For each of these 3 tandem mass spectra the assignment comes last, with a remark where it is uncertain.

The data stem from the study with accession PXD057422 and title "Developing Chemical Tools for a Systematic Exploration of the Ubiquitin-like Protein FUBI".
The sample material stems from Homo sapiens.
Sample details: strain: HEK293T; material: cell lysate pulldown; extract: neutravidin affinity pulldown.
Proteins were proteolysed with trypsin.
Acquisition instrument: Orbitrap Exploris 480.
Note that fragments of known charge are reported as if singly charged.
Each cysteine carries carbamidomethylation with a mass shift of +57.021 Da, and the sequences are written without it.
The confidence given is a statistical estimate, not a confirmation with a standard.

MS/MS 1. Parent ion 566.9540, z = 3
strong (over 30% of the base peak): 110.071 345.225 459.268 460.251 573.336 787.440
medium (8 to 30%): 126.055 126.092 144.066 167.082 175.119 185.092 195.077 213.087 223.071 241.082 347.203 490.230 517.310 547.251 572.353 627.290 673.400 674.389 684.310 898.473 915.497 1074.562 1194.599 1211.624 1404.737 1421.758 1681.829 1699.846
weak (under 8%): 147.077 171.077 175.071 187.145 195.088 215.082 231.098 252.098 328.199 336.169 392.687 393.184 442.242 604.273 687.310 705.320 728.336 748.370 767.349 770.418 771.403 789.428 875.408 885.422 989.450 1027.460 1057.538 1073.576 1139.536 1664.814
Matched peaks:
y1 +R: 175.119
y3 +GL: 345.225
y5 +LD: 573.336
b3 +RRM(+15.99): 460.251
y3-NH3: 328.199
y4-H2O: 442.242
H immonium: 110.071
Assignment: RRM(+15.99)HDLNDALDGLR as its M+1 isotope 60% / something unlisted 40%

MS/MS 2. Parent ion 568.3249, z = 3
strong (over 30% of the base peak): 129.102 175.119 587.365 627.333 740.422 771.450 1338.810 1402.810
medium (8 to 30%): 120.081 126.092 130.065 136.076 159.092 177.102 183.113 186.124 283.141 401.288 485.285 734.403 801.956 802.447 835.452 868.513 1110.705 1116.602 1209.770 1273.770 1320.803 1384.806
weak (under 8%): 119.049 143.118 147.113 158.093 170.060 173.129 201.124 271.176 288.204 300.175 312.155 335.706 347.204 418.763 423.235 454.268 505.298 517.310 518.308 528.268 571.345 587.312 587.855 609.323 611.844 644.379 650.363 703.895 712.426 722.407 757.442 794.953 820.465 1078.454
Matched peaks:
y1 +R: 175.119
y2 +L: 288.204
y3 +L: 401.288
y4 +W: 587.365
y8++: 587.855
y9 +V: 1273.770
y10 +E: 1402.810
b3 +NGK: 300.175
b5 +EV: 528.268
y1-NH3: 158.093
y2-NH3: 271.176
y6-NH3: 802.447
y10-H2O: 1384.806
y11-NH3++: 757.442
b3-NH3: 283.141
W immonium: 159.092
Assignment: NGKEVLK(+114.04)TMWLLR as its M+1 isotope 85% / something unlisted 15%
Modified residues: a diglycine remnant of ubiquitin on K7 | Molecular formula: C76H128N22O20S | Monoisotopic mass: 1700.9396 Da

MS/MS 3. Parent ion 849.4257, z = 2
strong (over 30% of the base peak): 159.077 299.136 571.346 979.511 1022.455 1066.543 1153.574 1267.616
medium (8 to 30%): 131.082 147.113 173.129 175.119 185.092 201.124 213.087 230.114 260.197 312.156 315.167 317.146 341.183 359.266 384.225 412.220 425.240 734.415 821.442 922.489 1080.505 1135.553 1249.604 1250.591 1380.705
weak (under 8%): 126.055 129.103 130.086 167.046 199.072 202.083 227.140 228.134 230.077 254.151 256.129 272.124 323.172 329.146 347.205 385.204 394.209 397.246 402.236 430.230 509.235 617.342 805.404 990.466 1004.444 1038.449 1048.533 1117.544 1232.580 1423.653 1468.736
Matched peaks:
y1 +K: 147.113
y10++: 509.235
b9: 1066.543
b10 +S: 1153.574
y1-H2O: 129.103
y1-NH3: 130.086
b9-H2O: 1048.533
b10-H2O: 1135.553
Assignment: K(+114.04)THKANASNSPEGNK as its M+1 isotope 35% / KTHK(+114.04)ANASNSPEGNK as its M+1 isotope 30% / GSPGLASGSVGQSPNSAPK 10% / KTHKANASNSPEGNK(+114.04) as its M+1 isotope 10% / something unlisted 15%